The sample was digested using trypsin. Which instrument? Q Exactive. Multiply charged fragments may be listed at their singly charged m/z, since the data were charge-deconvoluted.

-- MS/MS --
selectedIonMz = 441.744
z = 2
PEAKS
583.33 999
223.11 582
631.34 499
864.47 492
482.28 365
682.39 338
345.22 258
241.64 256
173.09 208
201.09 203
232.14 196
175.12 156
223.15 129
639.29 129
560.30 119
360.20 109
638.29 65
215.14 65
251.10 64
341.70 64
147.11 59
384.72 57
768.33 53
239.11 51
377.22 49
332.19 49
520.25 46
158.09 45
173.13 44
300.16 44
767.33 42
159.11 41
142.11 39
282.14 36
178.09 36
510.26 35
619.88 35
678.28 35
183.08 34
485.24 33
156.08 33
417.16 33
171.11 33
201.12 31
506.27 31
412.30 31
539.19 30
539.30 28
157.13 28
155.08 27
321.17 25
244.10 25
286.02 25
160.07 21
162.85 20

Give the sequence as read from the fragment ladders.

The precursor sits at m/z 441.744 with charge 2+, so the neutral mass is 881.473 Da.

Series: y; read from: C-terminus; start: water plus a proton (19.018):
y1 175.12: +156.10 = R
y2 232.14: +57.02 = G
y3 345.22: +113.08 = L/I
y4 482.28: +137.06 = H
y5 583.33: +101.05 = T
y6 682.39: +99.06 = V
Step from the final y ion to the whole peptide (MH+): 200.09 = perhaps A + E (order unknown)

Stepping through the b ions from the N-terminus, beginning from a proton (1.007):
b2 201.09: +200.08 = perhaps A + E (order unknown)
b3 300.16: +99.07 = V

Partial sequence: [gap 200.08]VTHLGR. Each L may be isoleucine.

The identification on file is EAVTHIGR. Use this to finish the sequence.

EA accounts for the 200.08 gap (calc. 200.080).
Its calculated mass is 881.472 Da, and the precursor gives 881.473.

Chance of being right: 0.99
Annotation: 158.09 [y1-NH3]; 171.11 [int(AV)]; 173.09 [a2]; 173.13 [int(VT-CO)]; 175.12 [y1]; 183.08 [b2-H2O]; 201.09 [b2]; 201.12 [int(VT)]; 232.14 [y2]; 239.11 [int(TH)]; 241.64 [y4^2]; 282.14 [b3-H2O]; 300.16 [b3]; 341.70 [y6^2]; 345.22 [y3]; 377.22 [y7^2]; 482.28 [y4]; 520.25 [b5-H2O]; 583.33 [y5]; 682.39 [y6]